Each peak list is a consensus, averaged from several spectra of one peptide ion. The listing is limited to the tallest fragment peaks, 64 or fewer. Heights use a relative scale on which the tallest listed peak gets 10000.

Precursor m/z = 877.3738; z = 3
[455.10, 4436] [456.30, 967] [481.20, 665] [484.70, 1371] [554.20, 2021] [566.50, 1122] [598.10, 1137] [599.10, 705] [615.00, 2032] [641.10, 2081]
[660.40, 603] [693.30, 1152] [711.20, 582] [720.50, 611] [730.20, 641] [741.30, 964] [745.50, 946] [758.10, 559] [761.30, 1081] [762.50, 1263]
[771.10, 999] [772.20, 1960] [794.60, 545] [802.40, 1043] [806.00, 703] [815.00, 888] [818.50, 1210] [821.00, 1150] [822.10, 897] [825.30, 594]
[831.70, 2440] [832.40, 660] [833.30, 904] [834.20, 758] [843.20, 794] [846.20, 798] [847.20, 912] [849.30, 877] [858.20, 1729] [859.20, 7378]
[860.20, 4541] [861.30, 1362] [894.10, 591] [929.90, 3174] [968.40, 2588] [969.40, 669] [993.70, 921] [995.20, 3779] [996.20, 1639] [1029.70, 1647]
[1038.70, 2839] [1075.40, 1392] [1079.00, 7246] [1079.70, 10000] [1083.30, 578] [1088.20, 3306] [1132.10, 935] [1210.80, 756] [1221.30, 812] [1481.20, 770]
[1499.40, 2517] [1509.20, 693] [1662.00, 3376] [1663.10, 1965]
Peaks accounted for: y4 (455.10), y5 (554.20), y6 (641.10), y7 (772.20), y9 (968.40), y9++ (484.70), y10++ (566.50), y17++ (993.70), y18++ (1075.40), y19++ (1132.10), b4 (481.20), b7 (846.20), b10 (1221.30), b12 (1499.40), b13++ (831.70), b15++ (929.90), b16++ (995.20), b17++ (1038.70), b18++ (1088.20), b18-H2O++ (1079.70), b6-H2O or b12-H2O++ (741.30), y4 13C (456.30), y9 13C (969.40)
Proposed peptide: FGYIYDSPDYYDYPVMSVPSDH
Confidence in the match: confident
Other candidates: none close
Intensity explained: 47%
Protein's organism: Schizosaccharomyces pombe
Residues whose order the peaks leave open: F1-Y3, D6-S7, P8-Y10, Y11-D12, P14-V15, P19-H22

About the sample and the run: The sample analysed here came from Schizosaccharomyces pombe. Fragmented using CID. Fragment tolerance: 0.5 m/z.